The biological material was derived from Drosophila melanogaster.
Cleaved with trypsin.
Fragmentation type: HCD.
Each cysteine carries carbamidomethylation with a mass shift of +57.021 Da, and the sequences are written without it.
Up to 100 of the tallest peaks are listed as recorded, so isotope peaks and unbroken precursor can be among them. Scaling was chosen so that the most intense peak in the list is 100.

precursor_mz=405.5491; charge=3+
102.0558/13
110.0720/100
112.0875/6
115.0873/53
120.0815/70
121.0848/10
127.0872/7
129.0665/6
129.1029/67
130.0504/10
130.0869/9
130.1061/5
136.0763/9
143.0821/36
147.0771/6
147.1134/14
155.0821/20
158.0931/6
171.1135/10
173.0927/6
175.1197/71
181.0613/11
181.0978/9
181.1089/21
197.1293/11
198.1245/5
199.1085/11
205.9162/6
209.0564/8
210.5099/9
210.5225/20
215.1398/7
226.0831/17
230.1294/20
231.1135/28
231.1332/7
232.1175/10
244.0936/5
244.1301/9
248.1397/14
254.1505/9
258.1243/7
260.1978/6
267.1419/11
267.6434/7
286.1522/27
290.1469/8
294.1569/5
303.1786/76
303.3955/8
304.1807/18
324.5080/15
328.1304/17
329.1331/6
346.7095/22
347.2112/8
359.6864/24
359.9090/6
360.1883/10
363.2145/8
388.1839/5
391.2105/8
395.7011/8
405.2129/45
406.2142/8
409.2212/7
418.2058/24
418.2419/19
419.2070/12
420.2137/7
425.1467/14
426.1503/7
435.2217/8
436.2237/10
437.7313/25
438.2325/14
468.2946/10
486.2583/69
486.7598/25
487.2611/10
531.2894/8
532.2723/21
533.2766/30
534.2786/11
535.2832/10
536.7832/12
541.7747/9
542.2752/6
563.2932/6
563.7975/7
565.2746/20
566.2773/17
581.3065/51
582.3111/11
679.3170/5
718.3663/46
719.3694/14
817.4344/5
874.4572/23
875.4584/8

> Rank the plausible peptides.
1. AATPGVHYKDR	0.99

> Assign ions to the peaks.
| m/z | ion |
|---|---|
| 110.0720 | immonium H |
| 112.0875 | immonium R-NH3 |
| 115.0873 | a2 |
| 136.0763 | immonium Y |
| 143.0821 | b2 |
| 158.0931 | y1-NH3 |
| 175.1197 | y1 |
| 244.1301 | b3 |
| 254.1505 | int PGV |
| 290.1469 | y2 |
| 294.1569 | int GVH |
| 324.5080 | y8 3+ |
| 359.6864 | y5 2+ |
| 360.1883 | y5 2+ M+1 |
| 391.2105 | int PGVH |
| 409.2212 | y6 2+ |
| 418.2419 | y3 |
| 437.7313 | y7 2+ |
| 438.2325 | y7 2+ M+1 |
| 486.2583 | y8 2+ |
| 486.7598 | y8 2+ M+1 |
| 487.2611 | y8 2+ M+2 |
| 536.7832 | y9 2+ |
| 563.2932 | y4-H2O |
| 581.3065 | y4 |
| 582.3111 | y4 M+1 |
| 718.3663 | y5 |
| 719.3694 | y5 M+1 |
| 817.4344 | y6 |
| 874.4572 | y7 |
| 875.4584 | y7 M+1 |